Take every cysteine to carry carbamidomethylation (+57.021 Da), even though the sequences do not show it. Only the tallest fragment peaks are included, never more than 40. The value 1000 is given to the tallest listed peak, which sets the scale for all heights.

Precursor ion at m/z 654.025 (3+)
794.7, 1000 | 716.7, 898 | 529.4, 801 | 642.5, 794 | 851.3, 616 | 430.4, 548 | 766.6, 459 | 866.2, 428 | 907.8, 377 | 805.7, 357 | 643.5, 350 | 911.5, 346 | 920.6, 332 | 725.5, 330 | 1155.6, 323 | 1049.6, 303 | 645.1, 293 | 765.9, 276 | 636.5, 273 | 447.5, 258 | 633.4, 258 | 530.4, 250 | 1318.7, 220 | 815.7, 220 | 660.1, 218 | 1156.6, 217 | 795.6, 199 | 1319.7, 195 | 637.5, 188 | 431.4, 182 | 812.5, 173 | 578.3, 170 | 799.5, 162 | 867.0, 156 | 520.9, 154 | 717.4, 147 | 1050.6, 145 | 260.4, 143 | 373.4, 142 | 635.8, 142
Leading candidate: LPDGTLQSVEDYIVGIIK - high, 99%
Modifications: none | Calculated mass: 1959.0565 Da | Matched intensity: 78% | Bond coverage: 11 of 17
Peak identities: 260.4: y2, 373.4: y3, 430.4: y4, 431.4: y4 M+1, 447.5: b9-18(2+), 520.9: b10(2+), 529.4: y5, 530.4: y5 M+1, 578.3: b11(2+), 642.5: y6, 643.5: y6 M+1, 660.1: b12(2+), 716.7: b13(2+), 725.5: b7, 765.9: b14(2+), 794.7: b15(2+), 805.7: y7, 812.5: b8, 851.3: b16(2+), 907.8: b17(2+), 911.5: b9, 920.6: y8, 1049.6: y9, 1050.6: y9 M+1, 1155.6: b11, 1156.6: b11 M+1, 1318.7: b12, 1319.7: b12 M+1

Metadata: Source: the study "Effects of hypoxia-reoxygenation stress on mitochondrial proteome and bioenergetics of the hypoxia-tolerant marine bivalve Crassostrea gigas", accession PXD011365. Derived from Magallana gigas. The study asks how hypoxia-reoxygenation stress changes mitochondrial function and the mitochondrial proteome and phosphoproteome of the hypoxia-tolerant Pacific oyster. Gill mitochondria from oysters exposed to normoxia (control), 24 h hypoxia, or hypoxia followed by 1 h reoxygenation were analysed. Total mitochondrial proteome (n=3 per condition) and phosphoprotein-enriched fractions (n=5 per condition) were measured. Sample conditions: material: gill mitochondria; extract: phosphoprotein-enriched mitochondrial proteins. Enzyme: trypsin. Fragment tolerance: 0.5 m/z.